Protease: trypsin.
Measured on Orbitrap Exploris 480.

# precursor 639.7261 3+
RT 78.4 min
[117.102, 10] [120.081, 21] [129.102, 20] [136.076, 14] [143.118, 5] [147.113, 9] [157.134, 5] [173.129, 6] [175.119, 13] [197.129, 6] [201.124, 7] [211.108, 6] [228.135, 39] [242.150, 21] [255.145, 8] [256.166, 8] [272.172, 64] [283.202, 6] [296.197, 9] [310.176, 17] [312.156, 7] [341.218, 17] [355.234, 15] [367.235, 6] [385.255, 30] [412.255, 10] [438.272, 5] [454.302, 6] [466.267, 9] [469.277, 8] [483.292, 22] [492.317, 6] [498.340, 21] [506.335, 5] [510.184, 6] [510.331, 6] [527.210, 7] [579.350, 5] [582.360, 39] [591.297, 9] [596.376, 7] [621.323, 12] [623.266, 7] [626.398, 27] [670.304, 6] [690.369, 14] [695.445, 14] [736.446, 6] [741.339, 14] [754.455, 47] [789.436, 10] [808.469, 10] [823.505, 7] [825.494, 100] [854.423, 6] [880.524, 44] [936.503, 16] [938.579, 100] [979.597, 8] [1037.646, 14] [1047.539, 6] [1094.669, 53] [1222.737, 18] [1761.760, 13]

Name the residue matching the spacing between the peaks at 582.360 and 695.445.
Difference 113.085, in line with leucine or isoleucine (L/I) (residue mass 113.084).

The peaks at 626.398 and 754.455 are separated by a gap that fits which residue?
The gap is 128.057, which matches glutamine (Q), residue mass 128.059.

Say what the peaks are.
175.119 = y1 +R | 272.172 = y2 +P | 385.255 = y3 +L | 498.340 = y4 +L | 626.398 = y5 +Q | 754.455 = y6 +Q | 825.494 = y7 +A | 938.579 = y8 +I | 1037.646 = y9 +V | 1094.669 = y10 +G | 1222.737 = y11 +Q | 228.135 = b2 +VQ | 341.218 = b3 +L | 412.255 = b4 +A | 483.292 = b5 +A | 582.360 = b6 +V | 695.445 = b7 +L | 823.505 = b8 +Q | 880.524 = b9 +G | 979.597 = b10 +V | 255.145 = y2-NH3 | 808.469 = y7-NH3 | 211.108 = b2-NH3 | 466.267 = b5-NH3 | 242.150 = internal QL | 256.166 = internal LAA | 355.234 = internal QLL

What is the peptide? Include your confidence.
* VQLAAVLQGVIAQQLLPR (prob. 0.99)